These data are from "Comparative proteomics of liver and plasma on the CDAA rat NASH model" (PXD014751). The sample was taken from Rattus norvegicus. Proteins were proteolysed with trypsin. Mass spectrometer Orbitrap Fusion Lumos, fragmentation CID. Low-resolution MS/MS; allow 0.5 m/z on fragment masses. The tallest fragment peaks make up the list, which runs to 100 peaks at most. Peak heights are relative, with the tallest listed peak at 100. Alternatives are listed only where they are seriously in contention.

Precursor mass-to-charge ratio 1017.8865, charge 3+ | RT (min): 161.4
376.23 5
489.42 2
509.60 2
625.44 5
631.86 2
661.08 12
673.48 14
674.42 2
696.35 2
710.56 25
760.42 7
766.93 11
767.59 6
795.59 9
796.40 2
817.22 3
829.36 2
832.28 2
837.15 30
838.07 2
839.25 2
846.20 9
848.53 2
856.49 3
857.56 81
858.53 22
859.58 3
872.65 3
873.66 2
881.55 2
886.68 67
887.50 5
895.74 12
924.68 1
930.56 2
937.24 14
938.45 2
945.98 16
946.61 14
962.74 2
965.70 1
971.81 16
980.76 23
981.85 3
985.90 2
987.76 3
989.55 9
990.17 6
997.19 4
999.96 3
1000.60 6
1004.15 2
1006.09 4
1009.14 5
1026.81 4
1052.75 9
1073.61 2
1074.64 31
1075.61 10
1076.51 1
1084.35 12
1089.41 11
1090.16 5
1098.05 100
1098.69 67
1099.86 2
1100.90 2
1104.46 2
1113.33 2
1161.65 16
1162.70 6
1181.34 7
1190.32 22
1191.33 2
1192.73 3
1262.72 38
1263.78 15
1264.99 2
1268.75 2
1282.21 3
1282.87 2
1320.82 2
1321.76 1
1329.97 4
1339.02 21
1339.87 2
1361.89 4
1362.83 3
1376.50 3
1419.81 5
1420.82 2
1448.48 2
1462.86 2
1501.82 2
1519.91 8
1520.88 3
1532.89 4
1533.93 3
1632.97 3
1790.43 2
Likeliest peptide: [TMT6plex]-AHSPILNTEGAVIGTVTSGC[Carbamidomethyl]PSPSLK[TMT6plex]
Confidence: firm
Calculated monoisotopic mass: 3050.6476 Da
Error: -3.3 ppm
Intensity explained: 73%
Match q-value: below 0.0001
Precursor neutral mass: 3050.638 Da
Residues the ladder does not order: H2-L6, N7-E9, G19-C20, P21-S22, P23-S24
Identified fragments: y1 (376.23), y2 (489.42), b10++ (625.44), b11++ (661.08), y4 (673.48), y4 isotope (674.42), b12++ (710.56), b13++ (766.93), b14++ (795.59), y14++ (817.22), b15-H2O++ (837.15), b15++ (846.20), b6 (848.53), y6 (857.56), y6 isotope (858.53), b16-H2O++ (886.68), b16++ (895.74), b17-H2O++ (937.24), b17++ (945.98), b18-H2O++ (980.76), b18++ (989.55), y7-NH3 (1000.60), b19-H2O++ (1009.14), y8 (1074.64), y8 isotope (1075.61), b20-H2O++ or b20-NH3++ (1089.41), b20++ (1098.05), y9 (1161.65), y9 isotope (1162.70), b22++ (1190.32), b9 (1192.73), y10 (1262.72), y10 isotope (1263.78), b24++ (1282.21), b25++ (1339.02), y11 (1361.89), y11 isotope (1362.83), y25++ (1376.50), b12 (1419.81), b12 isotope (1420.82), y13 (1519.91), y13 isotope (1520.88), b13 (1532.89), b13 isotope (1533.93), y14 (1632.97)